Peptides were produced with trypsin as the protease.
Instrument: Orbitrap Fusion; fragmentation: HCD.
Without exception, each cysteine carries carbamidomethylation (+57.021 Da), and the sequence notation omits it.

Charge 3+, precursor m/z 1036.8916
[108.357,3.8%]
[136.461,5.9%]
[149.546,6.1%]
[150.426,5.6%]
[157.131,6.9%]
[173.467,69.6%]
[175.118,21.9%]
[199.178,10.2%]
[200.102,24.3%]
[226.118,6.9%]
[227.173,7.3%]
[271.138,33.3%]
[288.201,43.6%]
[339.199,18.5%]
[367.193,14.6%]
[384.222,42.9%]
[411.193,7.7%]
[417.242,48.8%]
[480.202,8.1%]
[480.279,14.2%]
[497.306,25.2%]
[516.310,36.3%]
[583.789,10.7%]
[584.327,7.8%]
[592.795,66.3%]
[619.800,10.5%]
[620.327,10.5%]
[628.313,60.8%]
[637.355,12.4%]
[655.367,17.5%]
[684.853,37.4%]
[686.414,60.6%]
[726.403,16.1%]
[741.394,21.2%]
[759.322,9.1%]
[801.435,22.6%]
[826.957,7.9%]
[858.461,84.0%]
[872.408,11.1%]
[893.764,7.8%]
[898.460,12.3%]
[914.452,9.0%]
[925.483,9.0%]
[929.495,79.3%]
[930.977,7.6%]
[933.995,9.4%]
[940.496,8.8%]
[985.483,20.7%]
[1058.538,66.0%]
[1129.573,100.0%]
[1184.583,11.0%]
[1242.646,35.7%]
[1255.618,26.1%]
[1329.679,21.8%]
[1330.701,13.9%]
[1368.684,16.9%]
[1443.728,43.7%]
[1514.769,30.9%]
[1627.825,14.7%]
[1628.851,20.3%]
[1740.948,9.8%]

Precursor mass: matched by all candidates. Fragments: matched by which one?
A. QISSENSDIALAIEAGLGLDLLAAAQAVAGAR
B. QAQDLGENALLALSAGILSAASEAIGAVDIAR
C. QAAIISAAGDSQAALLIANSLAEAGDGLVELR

Choice C, QAAIISAAGDSQAALLIANSLAEAGDGLVELR.

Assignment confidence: 98%
Ion assignments: {"175.12": "y1", "288.20": "y2", "417.24": "y3", "516.31": "y4", "686.41": "y6", "801.44": "y7", "858.46": "y8", "929.50": "y9", "1058.54": "y10", "1129.57": "y11", "1242.65": "y12", "1329.68": "y13", "1443.73": "y14", "1514.77": "y15", "1740.95": "y17", "200.10": "b2", "271.14": "b3", "384.22": "b4", "497.31": "b5", "655.37": "b7", "726.40": "b8", "898.46": "b10", "985.48": "b11", "1184.58": "b13", "1255.62": "b14", "367.19": "b4-NH3", "480.28": "b5-NH3", "637.36": "b7-H2O", "199.18": "int(II-CO)", "227.17": "int(II)"}